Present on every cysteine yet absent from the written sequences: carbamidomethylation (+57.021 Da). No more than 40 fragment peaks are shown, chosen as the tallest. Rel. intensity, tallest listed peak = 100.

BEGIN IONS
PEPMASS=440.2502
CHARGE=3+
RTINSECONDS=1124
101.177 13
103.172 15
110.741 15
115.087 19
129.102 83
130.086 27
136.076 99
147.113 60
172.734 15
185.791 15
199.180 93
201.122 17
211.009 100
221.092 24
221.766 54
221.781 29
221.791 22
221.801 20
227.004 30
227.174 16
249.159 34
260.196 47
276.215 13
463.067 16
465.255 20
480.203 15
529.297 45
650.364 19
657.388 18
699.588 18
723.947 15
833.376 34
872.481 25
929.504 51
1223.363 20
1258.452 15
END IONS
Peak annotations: 147.113 is y1 | 260.196 is y2 | 529.297 is y5 | 657.388 is y6 | 872.481 is y9 | 929.504 is y10 | 465.255 is y10++ | 227.174 is b2 | 129.102 is y1-H2O | 130.086 is y1-NH3 | 199.180 is a2 | 221.092 is int(YG) | 136.076 is imm(Y)
Sequence: ILYGGSAKPGN[Deamidated]IK [0.98]
Matched intensity: 52%; Bonds covered: 7 of 12; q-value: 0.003; Residues the ladder does not order: G5-A7, P9-N11

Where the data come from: Sample details: organism: Homo sapiens; material: ancient dental calculus. The proteins were cleaved with trypsin.